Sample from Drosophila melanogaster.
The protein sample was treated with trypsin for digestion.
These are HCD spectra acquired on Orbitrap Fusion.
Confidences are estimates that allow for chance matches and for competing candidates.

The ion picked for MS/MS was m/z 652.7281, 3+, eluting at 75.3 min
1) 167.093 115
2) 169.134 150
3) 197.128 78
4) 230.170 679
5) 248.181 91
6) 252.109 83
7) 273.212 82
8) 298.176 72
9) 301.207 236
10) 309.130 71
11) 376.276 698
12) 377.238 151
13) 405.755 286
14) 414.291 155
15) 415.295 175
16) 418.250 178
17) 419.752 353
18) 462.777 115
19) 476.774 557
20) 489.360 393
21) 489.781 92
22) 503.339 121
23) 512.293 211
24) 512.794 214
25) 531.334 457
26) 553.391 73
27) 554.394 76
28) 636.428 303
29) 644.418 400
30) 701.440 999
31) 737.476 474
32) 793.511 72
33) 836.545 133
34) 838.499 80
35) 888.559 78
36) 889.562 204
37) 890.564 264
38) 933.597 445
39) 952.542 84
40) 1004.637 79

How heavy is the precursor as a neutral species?
1955.162 Da, from (m/z − 1.00728) × 3.

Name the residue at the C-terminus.
Lysine, K.

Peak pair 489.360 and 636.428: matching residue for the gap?
The match is phenylalanine (F): gap 147.068, residue mass 147.068.

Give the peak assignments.
int PV-CO: 169.134
int PV: 197.128
tag ion: 230.170
int HN: 252.109
int PVT: 298.176
int GHN: 309.130
y1: 376.276
b2: 418.250
b6++: 419.752
b7++: 476.774
y2: 489.360
a3: 503.339
b8++: 512.293
b8++ isotope: 512.794
b3: 531.334
y3: 636.428
b4: 644.418
b5: 701.440
y4: 737.476
y5: 836.545
b6: 838.499
y6: 933.597
b7: 952.542
y7: 1004.637

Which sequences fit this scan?
1) [+229.1629]-STLIGHNAPVTFLK[+229.1629] - very strong

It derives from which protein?
GH25853p (Dmel\CG10132, Q9VIU8), residues 1249 to 1262; it is shared, with other genes numbering 1.

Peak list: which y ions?
y1, y2, y3, y4, y5, y6 and y7.

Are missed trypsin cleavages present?
None.

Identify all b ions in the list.
b2, b3, b4, b5, b6, b7 and b8.